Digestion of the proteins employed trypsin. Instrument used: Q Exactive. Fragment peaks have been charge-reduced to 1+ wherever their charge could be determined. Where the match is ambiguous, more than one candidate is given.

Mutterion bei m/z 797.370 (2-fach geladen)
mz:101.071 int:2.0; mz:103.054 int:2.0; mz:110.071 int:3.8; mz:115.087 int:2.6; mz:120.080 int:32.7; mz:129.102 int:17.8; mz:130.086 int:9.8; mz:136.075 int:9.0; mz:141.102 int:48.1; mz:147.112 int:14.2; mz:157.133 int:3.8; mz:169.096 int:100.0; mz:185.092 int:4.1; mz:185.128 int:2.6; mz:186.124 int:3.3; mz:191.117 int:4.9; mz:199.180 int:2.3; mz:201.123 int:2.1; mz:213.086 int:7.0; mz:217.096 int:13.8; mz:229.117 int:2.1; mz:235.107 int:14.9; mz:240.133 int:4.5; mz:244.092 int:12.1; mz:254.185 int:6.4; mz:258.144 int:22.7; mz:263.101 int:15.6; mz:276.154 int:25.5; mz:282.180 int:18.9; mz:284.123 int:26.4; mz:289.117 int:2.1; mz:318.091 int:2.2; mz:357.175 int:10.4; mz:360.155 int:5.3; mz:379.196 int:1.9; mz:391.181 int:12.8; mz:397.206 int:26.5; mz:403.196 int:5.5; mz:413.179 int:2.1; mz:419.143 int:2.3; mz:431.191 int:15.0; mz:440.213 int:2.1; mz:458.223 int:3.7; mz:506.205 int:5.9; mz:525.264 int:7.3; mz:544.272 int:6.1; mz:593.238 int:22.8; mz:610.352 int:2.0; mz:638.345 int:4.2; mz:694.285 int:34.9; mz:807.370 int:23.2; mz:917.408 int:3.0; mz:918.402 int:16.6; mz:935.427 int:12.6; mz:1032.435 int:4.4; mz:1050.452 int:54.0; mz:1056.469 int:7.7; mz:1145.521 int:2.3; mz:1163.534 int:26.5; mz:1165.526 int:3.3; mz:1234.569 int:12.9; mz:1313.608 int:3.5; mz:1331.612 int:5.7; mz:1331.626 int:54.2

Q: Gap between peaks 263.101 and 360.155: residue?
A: Subtraction gives 97.054, which matches the residue mass of proline (P) (97.053).

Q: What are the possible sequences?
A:
1) FDPAIDQLTSDDEK (0.99)

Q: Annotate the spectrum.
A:
101.07,imm. Q
120.08,imm. F
129.10,y1-H2O
130.09,y1-NH3
141.10,internal PA-CO
147.11,y1
157.13,internal AI-CO
169.10,internal PA
185.09,internal DP-CO
185.13,internal AI
201.12,internal ID-CO
213.09,internal DP
229.12,internal ID
235.11,a2
244.09,internal DQ
258.14,y2-H2O
263.10,b2
276.15,y2
282.18,internal PAI
284.12,internal DPA
318.09,internal SDD
357.18,internal IDQ
360.16,b3
391.18,y3
397.21,internal DPAI
403.20,a4
413.18,b4-H2O
431.19,b4
458.22,internal DQLT
506.21,y4
525.26,internal PAIDQ
544.27,b5
593.24,y5
638.35,internal PAIDQL
694.29,y6
807.37,y7
917.41,y8-H2O
918.40,y8-NH3
935.43,y8
1032.44,y9-H2O
1050.45,y9
1145.52,y10-H2O
1163.53,y10
1234.57,y11
1313.61,y12-H2O
1331.63,y12

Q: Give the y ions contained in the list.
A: y1, y2, y3, y4, y5, y6, y7, y8, y9, y10, y11 and y12.

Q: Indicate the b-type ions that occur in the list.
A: b2, b3, b4 and b5.

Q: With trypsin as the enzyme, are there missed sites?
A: No missed sites.

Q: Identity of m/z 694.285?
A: m/z 694.285, ion y6, the last 6 residues (TSDDEK), charge 1+.